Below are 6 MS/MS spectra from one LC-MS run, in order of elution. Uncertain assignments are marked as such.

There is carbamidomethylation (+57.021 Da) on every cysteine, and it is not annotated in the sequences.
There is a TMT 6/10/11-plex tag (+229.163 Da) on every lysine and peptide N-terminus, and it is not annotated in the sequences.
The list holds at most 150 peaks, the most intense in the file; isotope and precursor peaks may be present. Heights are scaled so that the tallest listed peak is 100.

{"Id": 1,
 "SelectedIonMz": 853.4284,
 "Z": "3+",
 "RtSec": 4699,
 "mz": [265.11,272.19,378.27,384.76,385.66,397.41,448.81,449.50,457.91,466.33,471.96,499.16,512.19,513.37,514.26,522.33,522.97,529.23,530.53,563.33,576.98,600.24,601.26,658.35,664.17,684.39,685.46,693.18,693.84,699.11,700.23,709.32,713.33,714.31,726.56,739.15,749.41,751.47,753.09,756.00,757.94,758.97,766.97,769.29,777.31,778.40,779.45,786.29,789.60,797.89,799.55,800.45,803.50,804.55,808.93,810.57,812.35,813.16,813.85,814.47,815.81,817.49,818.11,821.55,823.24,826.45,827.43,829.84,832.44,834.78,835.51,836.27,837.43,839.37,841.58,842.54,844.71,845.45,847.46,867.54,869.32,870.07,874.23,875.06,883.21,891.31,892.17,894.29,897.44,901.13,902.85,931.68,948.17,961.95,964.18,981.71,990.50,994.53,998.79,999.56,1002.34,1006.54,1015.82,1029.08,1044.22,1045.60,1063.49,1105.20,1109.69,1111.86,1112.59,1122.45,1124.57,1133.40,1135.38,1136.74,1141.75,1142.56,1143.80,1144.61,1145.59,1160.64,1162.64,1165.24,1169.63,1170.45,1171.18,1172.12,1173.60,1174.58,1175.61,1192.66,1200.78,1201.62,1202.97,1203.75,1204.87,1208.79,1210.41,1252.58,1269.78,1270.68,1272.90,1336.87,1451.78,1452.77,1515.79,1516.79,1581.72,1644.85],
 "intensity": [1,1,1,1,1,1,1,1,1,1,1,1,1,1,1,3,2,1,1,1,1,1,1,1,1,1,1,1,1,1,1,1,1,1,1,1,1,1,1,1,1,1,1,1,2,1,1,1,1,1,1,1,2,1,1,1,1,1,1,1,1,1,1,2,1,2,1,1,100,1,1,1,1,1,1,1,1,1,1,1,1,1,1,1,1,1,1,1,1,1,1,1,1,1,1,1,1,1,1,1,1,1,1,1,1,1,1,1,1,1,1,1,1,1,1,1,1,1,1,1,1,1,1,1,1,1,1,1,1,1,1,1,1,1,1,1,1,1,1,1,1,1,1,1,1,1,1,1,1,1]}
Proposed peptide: GM(+15.99)ETLPGLEVQDEQQETRPR, 60%; or none of these, 40%
Peaks accounted for: 522.33 [y8^2]

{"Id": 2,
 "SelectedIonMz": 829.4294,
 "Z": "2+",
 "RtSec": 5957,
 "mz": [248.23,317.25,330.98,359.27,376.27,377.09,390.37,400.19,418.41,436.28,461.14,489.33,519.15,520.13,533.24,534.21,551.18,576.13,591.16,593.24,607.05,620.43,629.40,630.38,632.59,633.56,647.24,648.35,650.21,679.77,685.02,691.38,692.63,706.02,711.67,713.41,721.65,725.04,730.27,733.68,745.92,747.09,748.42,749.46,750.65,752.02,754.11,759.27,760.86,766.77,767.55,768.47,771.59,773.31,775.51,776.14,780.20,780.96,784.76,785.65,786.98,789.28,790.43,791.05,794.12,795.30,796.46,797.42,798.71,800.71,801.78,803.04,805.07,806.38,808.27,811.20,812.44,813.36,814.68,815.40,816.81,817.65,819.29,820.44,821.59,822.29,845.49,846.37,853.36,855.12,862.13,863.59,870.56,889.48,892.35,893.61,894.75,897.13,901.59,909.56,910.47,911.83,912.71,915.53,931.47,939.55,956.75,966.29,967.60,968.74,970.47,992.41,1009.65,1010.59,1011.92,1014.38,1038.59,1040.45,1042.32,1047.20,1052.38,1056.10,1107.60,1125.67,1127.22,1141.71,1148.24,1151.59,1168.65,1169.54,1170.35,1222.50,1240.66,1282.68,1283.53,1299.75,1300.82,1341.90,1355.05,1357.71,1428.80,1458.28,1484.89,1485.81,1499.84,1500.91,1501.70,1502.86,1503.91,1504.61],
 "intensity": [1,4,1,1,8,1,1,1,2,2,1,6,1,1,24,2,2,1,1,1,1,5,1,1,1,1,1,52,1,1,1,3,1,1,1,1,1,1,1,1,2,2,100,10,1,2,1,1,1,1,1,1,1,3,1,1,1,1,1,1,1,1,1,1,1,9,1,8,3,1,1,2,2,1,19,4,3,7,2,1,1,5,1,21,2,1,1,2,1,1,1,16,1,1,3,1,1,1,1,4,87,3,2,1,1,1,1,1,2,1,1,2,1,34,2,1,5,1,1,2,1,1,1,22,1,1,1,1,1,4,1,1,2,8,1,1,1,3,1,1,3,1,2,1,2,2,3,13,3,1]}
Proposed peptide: STDDFN(+0.98)GAMLK, 99%
Molecular formula: C66[13C]8H118N14[15N]2O24S; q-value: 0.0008
Peaks accounted for: 317.25 [b1] | 376.27 [y1] | 377.09 [y1 isotope] | 489.33 [y2] | 533.24 [b3] | 534.21 [b3 isotope] | 648.35 [b4] | 691.38 [y4] | 748.42 [y5] | 749.46 [y5 isotope] | 795.30 [b5] | 796.46 [b5 isotope] | 820.44 [prec-18^2] | 846.37 [y6-17] | 863.59 [y6] | 892.35 [b6-18] | 910.47 [b6] | 967.60 [b7] | 968.74 [b7 isotope] | 1010.59 [y7] | 1038.59 [b8] | 1125.67 [y8] | 1169.54 [b9] | 1170.35 [b9 isotope] | 1240.66 [y9] | 1282.68 [b10] | 1283.53 [b10 isotope]

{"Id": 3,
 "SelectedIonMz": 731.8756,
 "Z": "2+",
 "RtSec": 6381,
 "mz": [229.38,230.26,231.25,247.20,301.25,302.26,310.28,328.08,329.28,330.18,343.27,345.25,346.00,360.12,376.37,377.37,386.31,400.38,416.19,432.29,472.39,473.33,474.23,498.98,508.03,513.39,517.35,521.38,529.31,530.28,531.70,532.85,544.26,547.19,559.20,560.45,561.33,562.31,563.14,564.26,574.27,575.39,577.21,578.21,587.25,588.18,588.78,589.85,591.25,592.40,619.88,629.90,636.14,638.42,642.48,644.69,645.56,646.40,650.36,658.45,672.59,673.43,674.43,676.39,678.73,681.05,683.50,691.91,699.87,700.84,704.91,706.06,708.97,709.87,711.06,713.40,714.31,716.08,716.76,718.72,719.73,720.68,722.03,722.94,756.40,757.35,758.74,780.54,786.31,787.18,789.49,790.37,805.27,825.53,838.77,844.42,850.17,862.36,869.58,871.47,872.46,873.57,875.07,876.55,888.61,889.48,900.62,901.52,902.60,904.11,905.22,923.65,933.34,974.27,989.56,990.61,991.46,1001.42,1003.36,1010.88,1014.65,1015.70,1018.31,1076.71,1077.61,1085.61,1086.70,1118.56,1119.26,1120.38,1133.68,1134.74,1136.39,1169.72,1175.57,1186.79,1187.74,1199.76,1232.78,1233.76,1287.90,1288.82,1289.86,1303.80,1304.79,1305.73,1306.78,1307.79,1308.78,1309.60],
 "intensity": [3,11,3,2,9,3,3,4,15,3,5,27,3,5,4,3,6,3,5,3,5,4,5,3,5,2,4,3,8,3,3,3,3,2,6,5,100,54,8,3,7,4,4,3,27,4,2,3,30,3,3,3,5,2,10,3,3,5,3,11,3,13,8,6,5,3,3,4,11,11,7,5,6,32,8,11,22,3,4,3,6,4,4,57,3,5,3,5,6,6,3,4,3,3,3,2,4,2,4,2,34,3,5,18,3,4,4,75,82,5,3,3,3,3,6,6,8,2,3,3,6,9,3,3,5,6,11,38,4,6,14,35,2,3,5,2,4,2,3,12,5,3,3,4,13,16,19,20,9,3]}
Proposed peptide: LQ(+0.98)DAVDMDGLR, 99%
Molecular formula: C58[13C]4H104N15[15N]O22S; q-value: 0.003
Peaks accounted for: 343.27 [b1] | 345.25 [y3] | 472.39 [b2] | 574.27 [y5-17] | 587.25 [b3] | 588.18 [b3 isotope] | 591.25 [y5] | 592.40 [y5 isotope] | 658.45 [b4] | 722.94 [prec-18^2] | 757.35 [b5] | 872.46 [b6] | 873.57 [b6 isotope] | 876.55 [y8] | 991.46 [y9] | 1118.56 [b8] | 1175.57 [b9]

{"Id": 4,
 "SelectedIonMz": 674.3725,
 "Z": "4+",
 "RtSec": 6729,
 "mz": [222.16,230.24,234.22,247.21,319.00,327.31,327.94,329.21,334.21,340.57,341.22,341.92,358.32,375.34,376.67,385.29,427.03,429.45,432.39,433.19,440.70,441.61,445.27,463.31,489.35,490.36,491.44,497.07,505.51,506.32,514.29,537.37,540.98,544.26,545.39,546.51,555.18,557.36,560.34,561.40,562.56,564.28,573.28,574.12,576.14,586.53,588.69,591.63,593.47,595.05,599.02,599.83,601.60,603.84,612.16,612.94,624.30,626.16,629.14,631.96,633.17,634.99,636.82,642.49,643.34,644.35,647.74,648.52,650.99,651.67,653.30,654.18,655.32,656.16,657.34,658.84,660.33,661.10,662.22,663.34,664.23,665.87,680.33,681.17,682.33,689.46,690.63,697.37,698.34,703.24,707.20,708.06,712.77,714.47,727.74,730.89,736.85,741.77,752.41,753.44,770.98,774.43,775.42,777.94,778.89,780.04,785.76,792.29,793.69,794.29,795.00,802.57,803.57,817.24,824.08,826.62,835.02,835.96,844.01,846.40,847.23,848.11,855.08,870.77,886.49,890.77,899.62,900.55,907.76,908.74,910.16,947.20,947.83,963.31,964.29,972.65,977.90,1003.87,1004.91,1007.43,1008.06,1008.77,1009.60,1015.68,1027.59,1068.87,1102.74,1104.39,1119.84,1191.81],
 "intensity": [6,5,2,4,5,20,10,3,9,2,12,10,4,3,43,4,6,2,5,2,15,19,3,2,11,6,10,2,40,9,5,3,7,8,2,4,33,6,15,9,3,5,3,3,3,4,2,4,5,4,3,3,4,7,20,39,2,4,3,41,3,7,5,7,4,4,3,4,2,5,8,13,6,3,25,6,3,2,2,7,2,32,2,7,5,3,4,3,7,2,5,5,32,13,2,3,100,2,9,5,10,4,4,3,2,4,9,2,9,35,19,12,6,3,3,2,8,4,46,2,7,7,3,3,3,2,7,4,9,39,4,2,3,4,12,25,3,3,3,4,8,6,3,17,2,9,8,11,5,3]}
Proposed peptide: QWHAQQ(+0.98)VDIGIRDDLEALK, 60%; or QWHAQ(+0.98)QVDIGIRDDLEALK, 15%; or none of these, 25%
These differ only in where the modification sits.
Peaks accounted for, taking the likeliest candidate: 341.22 [b3^2] | 376.67 [b4^2] | 440.70 [b5^2] | 489.35 [y2] | 491.44 [y11^3] | 505.51 [b6^2] | 544.26 [b2] | 545.39 [b2 isotope] | 555.18 [b12^3 or b7^2] | 560.34 [y3] | 631.96 [b14^3] | 689.46 [y4] | 712.77 [b16^3] | 736.85 [y11^2] | 752.41 [b4] | 753.44 [b4 isotope] | 794.29 [y12^2] | 802.57 [y5] | 803.57 [y5 isotope] | 1015.68 [y7-17]

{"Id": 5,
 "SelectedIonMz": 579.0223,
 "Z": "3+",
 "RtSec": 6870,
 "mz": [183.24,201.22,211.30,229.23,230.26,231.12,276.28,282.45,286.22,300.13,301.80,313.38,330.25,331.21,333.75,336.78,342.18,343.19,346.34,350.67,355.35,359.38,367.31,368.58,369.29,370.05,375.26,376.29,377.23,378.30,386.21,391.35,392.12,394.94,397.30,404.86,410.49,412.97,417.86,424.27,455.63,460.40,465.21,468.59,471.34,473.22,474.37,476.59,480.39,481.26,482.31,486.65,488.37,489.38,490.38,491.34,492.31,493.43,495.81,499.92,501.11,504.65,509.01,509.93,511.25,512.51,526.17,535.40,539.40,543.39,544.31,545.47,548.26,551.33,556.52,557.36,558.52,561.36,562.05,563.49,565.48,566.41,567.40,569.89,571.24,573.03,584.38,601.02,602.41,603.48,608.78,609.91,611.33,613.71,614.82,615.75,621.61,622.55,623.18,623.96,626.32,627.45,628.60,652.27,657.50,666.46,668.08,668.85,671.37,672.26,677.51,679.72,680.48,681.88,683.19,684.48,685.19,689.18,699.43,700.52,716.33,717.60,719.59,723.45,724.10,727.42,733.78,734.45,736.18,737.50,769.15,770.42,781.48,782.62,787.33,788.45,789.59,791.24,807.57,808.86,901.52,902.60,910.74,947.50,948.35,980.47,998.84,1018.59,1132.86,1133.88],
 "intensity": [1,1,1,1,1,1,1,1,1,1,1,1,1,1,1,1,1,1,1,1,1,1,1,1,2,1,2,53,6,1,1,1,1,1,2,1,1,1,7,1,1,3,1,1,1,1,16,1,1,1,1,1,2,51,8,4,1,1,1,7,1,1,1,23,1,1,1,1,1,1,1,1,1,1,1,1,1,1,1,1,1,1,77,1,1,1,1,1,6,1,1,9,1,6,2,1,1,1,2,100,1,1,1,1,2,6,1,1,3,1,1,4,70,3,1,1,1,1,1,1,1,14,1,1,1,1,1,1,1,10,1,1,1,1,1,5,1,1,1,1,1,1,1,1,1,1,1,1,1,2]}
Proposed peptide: RGDIYIAN(+0.98)ILK, 99%
Molecular formula: C74[13C]8H137N17[15N]2O21; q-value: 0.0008
Peaks accounted for: 376.29 [y1] | 377.23 [y1 isotope] | 417.86 [b5^2] | 474.37 [b6^2] | 489.38 [y2] | 490.38 [y2 isotope] | 509.93 [b7^2] | 567.40 [b8^2] | 602.41 [y3] | 603.48 [y3 isotope] | 623.96 [b9^2] | 666.46 [y10-18^2] | 671.37 [b4] | 672.26 [b4 isotope] | 680.48 [b10^2] | 717.60 [y4] | 788.45 [y5] | 789.59 [y5 isotope]

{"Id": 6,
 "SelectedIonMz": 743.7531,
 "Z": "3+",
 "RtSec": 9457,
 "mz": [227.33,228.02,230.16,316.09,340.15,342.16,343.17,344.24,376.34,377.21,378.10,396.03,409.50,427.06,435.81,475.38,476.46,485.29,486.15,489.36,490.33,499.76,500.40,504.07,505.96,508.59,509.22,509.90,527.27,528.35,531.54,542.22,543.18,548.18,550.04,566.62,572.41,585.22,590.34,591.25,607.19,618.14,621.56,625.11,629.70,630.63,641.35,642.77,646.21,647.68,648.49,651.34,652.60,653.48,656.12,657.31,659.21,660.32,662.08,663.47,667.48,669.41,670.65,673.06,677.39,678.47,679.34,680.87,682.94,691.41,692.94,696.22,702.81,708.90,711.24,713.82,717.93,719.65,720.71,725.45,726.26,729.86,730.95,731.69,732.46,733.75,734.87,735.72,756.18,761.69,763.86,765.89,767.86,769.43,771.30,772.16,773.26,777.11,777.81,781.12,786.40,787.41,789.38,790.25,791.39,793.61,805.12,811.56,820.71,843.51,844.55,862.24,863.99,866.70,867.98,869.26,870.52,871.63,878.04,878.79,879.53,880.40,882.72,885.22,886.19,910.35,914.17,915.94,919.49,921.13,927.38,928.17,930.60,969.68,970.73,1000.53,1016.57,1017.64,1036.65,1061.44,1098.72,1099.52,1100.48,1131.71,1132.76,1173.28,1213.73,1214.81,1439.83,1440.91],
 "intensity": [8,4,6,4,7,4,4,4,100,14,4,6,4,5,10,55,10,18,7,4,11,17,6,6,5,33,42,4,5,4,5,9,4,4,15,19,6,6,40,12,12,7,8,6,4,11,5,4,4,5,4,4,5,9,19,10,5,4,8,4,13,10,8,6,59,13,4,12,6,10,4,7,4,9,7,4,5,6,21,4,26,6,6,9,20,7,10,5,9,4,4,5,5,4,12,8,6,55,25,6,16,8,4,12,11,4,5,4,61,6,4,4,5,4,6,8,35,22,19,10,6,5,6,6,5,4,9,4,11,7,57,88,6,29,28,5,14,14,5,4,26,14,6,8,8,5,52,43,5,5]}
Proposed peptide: LLEWVVEDPELSDVK, 99%
Molecular formula: C97[13C]8H167N19[15N]2O31; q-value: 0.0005
Peaks accounted for: 376.34 [y1] | 377.21 [y1 isotope] | 475.38 [y2] | 476.46 [y2 isotope] | 509.22 [y7^2] | 550.04 [b7^2] | 566.62 [y8^2] | 572.41 [y3-18] | 590.34 [y3] | 591.25 [y3 isotope] | 656.12 [b9^2] | 677.39 [y4] | 678.47 [y4 isotope] | 720.71 [b10^2] | 777.11 [b11^2] | 820.71 [b12^2] | 870.52 [b5] | 871.63 [b5 isotope] | 878.04 [b13^2] | 919.49 [y6] | 927.38 [b14^2] | 969.68 [b6] | 1016.57 [y7] | 1098.72 [b7] | 1099.52 [b7 isotope] | 1131.71 [y8] | 1213.73 [b8] | 1214.81 [b8 isotope] | 1439.83 [b10] | 1440.91 [b10 isotope]

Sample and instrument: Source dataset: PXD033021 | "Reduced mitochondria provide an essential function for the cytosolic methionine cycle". The analysed material came from Paratrimastix pyriformis. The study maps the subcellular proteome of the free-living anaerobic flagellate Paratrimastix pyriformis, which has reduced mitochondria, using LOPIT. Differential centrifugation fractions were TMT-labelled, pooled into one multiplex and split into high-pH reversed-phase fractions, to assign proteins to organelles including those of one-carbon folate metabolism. Recorded for this sample: material: cells; tmt channels: differential centrifugation subcellular fractions (LOPIT). Proteins were digested with trypsin. Instrument: Orbitrap Fusion (fragmentation by CID). Low-resolution MS/MS; allow 0.5 m/z on fragment masses.